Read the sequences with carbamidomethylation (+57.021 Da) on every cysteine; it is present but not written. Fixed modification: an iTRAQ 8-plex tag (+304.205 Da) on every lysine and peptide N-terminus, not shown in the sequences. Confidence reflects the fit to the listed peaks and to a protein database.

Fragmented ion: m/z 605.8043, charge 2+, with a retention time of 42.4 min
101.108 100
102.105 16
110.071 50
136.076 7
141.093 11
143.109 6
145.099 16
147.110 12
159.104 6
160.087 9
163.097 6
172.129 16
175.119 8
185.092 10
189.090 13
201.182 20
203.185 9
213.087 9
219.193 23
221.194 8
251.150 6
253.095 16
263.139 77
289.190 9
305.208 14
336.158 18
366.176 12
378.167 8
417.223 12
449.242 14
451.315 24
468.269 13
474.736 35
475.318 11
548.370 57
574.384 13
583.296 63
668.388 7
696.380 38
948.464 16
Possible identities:
1. YDLHDPF	highly likely
Chemical formula: C50[13C]7H79N12[15N]O16
Precursor mass error: -2.7 ppm
Bonds covered: 5 of 6
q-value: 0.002
Taxon: Penaeus vannamei
Observed mass: 1209.594 Da
Specificity: one end was not made by the enzyme
Residues the ladder does not order: P6-F7
Assignments:
101.108 100 none
102.105 16 none
110.071 50 imm. H
136.076 7 imm. Y
141.093 11 none
143.109 6 none
145.099 16 none
147.110 12 none
159.104 6 none
160.087 9 none
163.097 6 none
172.129 16 none
175.119 8 none
185.092 10 none
189.090 13 none
201.182 20 none
203.185 9 none
213.087 9 none
219.193 23 none
221.194 8 none
251.150 6 none
253.095 16 none
263.139 77 y2
289.190 9 none
305.208 14 whole tag
336.158 18 none
366.176 12 internal-DLH
378.167 8 y3
417.223 12 b4(2+)
449.242 14 none
451.315 24 none
468.269 13 b1
474.736 35 b5(2+)
475.318 11 none
548.370 57 none
574.384 13 none
583.296 63 b2
668.388 7 a3
696.380 38 b3
948.464 16 b5

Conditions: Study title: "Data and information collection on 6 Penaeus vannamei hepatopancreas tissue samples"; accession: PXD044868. Source species: Penaeus vannamei. Experimental condition: material: hepatopancreas; treatment: white spot syndrome virus infection; time: 12 h post infection. The proteins underwent trypsin digestion. Instrument used: Q Exactive HF.